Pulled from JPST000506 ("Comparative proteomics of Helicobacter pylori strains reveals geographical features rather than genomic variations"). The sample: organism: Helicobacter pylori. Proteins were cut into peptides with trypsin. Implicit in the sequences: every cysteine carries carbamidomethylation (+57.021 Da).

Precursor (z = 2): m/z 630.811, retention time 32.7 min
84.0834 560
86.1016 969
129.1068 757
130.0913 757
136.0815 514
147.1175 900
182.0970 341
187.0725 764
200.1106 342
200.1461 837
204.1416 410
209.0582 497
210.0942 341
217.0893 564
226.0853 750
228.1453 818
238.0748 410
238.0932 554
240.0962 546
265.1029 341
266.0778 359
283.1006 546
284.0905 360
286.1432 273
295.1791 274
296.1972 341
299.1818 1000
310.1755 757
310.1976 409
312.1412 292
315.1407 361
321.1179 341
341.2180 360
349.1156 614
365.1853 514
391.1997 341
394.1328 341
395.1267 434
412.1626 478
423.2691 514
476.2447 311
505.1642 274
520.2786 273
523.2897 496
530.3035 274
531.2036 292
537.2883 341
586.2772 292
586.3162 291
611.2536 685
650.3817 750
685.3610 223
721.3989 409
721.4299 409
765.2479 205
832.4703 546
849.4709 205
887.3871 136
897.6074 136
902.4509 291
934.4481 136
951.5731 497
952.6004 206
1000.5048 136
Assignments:
147.1175: y1
130.0913: y1-NH3
310.1755: y2
226.0853: b2
650.3817: y5
611.2536: b6
84.0834: imm K-NH3
283.1006: b3
832.4703: y7-NH3
423.2691: y3
209.0582: b2-NH3
412.1626: b4
395.1267: b4-NH3
721.4299: y6
341.2180: int. LNL
266.0778: b3-NH3
265.1029: b3-H2O
391.1997: int. NLY
394.1328: b4-H2O
537.2883: y4
520.2786: y4-NH3
849.4709: y7
934.4481: b9-NH3
First choice: (pyro)-QNGEQALNLYK, high, 99%
Elemental formula: C55H85N15O19; Monoisotopic mass: 1259.6146 Da; Backbone bonds with an ion: 9 of 10; From protein: Putative beta-lactamase HcpD (hcpD, O24968); Location: 222-232; Taxon: Helicobacter pylori; Neutral mass: 1259.607 Da; Order not shown by the fragments: Q1-N2